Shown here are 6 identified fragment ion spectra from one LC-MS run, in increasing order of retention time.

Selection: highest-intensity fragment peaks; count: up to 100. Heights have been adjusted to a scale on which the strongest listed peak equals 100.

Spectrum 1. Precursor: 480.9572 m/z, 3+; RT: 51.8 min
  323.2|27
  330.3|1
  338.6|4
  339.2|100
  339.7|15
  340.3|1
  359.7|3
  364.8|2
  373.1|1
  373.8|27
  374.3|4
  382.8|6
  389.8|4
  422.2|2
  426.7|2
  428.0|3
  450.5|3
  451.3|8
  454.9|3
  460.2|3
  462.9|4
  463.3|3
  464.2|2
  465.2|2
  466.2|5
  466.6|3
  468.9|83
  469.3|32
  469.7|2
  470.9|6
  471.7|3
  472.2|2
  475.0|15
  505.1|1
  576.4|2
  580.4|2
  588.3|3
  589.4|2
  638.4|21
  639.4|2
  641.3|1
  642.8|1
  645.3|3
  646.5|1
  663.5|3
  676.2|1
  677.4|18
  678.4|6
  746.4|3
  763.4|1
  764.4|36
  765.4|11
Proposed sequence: [+304.2071]-IGTSTPEK[+304.2071]
Confidence in the match: very strong
Formula: C51[13C]14H111N11[15N]4O20 | Monoisotopic mass: 1439.8481 Da | Share of listed intensity explained: 49% | Order not shown by the fragments: I1-S4
Matched peaks: y1 = 451.3; y2 = 580.4; y3 = 677.4; y3(2+) = 339.2; y4(2+) = 389.8; b4 = 663.5; b5 = 764.4; b4-H2O(2+) = 323.2; b5-H2O(2+) = 373.8; y3+i = 678.4; b5+i = 765.4

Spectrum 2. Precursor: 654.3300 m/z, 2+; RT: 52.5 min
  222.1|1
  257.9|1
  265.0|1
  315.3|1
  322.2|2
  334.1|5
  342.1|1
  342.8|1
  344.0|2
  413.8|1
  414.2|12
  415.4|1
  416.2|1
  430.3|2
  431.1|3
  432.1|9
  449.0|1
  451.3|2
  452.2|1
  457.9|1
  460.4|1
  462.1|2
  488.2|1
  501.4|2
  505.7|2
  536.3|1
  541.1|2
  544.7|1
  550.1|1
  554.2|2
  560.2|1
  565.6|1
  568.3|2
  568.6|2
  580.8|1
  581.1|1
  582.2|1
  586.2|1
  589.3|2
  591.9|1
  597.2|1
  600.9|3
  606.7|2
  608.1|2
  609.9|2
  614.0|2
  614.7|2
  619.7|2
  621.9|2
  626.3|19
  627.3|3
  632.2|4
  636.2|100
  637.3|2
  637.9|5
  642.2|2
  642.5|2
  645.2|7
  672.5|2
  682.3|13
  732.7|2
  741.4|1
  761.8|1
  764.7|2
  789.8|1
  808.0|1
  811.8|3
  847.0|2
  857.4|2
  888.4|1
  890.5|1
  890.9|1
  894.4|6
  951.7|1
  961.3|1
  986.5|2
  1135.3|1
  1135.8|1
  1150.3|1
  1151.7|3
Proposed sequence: [+304.2071]-DFDPDAPAR
Confidence in the match: very strong
Formula: C51[13C]7H87N13[15N]2O19 | Monoisotopic mass: 1306.6478 Da | Share of listed intensity explained: 21% | Order not shown by the fragments: D1-D3, P4-D5, A6-R9
Matched peaks: y4 = 414.2; y6 = 626.3; b3 = 682.3; b5 = 894.4; parent-H2O(2+) = 645.2; y6+i = 627.3

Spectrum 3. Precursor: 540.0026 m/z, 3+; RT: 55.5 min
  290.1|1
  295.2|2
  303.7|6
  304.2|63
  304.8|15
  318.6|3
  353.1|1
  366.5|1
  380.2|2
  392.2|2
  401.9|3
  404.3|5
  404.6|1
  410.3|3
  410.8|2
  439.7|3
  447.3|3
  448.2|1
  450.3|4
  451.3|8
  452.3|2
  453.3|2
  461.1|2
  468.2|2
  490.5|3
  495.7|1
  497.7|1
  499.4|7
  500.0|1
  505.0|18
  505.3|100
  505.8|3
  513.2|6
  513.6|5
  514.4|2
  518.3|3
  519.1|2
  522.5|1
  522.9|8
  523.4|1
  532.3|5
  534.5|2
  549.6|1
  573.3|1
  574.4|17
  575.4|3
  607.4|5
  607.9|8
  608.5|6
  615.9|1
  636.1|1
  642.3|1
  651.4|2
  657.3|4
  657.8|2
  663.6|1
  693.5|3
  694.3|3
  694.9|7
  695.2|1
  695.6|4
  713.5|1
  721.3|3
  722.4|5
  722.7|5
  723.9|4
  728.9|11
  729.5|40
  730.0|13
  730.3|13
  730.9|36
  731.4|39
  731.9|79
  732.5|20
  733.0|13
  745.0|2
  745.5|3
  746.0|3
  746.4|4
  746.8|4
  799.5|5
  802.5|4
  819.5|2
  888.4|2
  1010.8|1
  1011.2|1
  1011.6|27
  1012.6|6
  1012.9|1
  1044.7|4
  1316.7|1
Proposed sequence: [+304.2071]-VGIPQPDK[+304.2071]R
Confidence in the match: very strong
Formula: C60[13C]14H126N16[15N]4O19 | Monoisotopic mass: 1616.9859 Da | Share of listed intensity explained: 21% | Order not shown by the fragments: G2-I3, P4-Q5, P6-D7, K8-R9
Matched peaks: y2 = 607.4; y2(2+) = 304.2; y4 = 819.5; y4(2+) = 410.3; y6 = 1044.7; y6(2+) = 522.9; y8(2+) = 607.9; b1 = 404.3; b3 = 574.4; b5 = 799.5; b7 = 1011.6; b3+i = 575.4; b7+i = 1012.6

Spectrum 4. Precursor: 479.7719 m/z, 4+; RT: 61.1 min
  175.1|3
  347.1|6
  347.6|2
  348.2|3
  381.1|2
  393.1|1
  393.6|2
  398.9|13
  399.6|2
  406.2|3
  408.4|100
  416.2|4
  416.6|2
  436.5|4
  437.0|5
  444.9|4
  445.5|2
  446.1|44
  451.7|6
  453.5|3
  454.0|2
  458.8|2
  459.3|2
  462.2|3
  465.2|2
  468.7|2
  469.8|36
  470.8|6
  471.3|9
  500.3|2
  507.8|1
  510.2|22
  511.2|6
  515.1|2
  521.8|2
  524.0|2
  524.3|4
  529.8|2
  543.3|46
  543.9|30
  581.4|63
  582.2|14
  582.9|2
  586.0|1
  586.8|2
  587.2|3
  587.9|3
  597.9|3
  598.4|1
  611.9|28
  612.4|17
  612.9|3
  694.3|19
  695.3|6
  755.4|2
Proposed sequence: [+304.2071]-RELTIPAHLAYGDR
Confidence in the match: very strong
Formula: C79[13C]7H139N23[15N]2O24 | Monoisotopic mass: 1915.0600 Da | Share of listed intensity explained: 71% | Order not shown by the fragments: R1-I5, G12-D13
Matched peaks: y1 = 175.1; y3 = 347.1; y4 = 510.2; y6 = 694.3; y6(2+) = 347.6; y7(2+) = 416.2; y8(2+) = 451.7; b5(2+) = 459.3; b7(2+) = 543.3; b8(2+) = 611.9; b8(3+) = 408.4; b9(3+) = 446.1; b10(3+) = 469.8; y5 or b13(3+) = 581.4; y4+i = 511.2; y6+i = 695.3

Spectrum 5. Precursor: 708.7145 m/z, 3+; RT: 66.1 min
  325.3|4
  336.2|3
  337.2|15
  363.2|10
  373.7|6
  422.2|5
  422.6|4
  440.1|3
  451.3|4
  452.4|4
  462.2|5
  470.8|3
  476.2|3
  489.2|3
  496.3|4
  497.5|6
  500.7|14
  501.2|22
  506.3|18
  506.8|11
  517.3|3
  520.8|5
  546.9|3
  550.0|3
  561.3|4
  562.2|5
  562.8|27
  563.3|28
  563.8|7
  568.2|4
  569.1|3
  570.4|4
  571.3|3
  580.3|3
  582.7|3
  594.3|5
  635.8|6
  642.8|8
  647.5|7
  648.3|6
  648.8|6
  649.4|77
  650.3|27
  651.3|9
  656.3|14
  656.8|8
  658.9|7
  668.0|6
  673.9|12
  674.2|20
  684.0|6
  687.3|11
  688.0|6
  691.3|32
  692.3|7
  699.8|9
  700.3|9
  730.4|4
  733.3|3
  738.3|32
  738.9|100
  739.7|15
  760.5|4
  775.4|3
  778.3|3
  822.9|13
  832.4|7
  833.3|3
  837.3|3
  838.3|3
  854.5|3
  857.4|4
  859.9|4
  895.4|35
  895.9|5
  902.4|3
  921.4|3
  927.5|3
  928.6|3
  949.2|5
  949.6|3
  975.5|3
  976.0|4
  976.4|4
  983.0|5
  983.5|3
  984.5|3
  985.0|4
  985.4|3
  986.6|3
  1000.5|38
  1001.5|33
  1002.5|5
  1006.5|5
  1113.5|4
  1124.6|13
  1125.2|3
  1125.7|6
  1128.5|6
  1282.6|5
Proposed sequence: [+304.2071]-SEQPPPALPQDVVDATR
Confidence in the match: very strong
Formula: C86[13C]7H151N23[15N]2O31 | Monoisotopic mass: 2123.1183 Da | Share of listed intensity explained: 29% | Order not shown by the fragments: S1-Q3, P4-A7, P9-Q10, D11-V12, D14-R17
Matched peaks: y4 = 462.2; y5 = 561.3; y7 = 775.4; y9 = 1000.5; y9(2+) = 501.2; y10 = 1113.5; y14(2+) = 738.3; b3 = 649.4; b7(2+) = 506.3; b8 = 1124.6; b8(2+) = 563.3; b13-H2O(2+) = 822.9; b3+i = 650.3

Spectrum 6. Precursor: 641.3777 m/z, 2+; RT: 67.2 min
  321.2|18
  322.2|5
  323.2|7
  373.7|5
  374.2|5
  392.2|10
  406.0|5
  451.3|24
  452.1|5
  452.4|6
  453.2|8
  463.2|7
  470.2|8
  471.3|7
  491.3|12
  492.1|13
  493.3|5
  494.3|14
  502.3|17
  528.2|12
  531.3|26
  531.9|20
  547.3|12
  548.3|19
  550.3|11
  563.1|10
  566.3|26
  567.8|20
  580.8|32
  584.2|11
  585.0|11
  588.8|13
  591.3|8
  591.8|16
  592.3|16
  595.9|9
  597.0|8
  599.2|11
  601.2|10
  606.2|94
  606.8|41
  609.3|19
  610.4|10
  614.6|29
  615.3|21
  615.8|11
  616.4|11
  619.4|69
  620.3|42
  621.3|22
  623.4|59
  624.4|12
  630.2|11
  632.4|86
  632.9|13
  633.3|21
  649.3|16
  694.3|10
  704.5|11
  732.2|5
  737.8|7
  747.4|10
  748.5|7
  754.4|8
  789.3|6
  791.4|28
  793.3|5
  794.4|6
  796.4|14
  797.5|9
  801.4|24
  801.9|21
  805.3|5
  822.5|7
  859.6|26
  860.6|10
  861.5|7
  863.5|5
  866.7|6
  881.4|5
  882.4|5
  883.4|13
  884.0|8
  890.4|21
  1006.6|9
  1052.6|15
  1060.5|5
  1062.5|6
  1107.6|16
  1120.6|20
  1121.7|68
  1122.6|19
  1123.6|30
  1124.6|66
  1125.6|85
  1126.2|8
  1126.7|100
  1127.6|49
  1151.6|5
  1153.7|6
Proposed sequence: [+304.2071]-SVGTPLFTR
Confidence in the match: strong
Formula: C52[13C]7H97N13[15N]2O16 | Monoisotopic mass: 1280.7413 Da | Share of listed intensity explained: 14% | Order not shown by the fragments: P5-L6
Matched peaks: y7 = 791.4; y8 = 890.4; b1 = 392.2; b2 = 491.3; b3 = 548.3; b4 = 649.3; b6 = 859.6; b7 = 1006.6; b8 = 1107.6; a2 = 463.2; parent-H2O(2+) = 632.4; b6+i = 860.6

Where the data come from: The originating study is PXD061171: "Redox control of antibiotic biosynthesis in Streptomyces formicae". organism=Streptomyces formicae. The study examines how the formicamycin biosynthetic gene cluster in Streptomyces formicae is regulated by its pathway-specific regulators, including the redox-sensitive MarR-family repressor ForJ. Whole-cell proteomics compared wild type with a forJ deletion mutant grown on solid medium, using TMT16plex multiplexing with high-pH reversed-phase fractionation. Sample details: material: whole-cell biomass; medium: SFM agar; time: 5 days growth. The enzyme used for digestion was trypsin. Measured on Orbitrap Eclipse (CID). Low-resolution MS/MS; allow 0.5 m/z on fragment masses.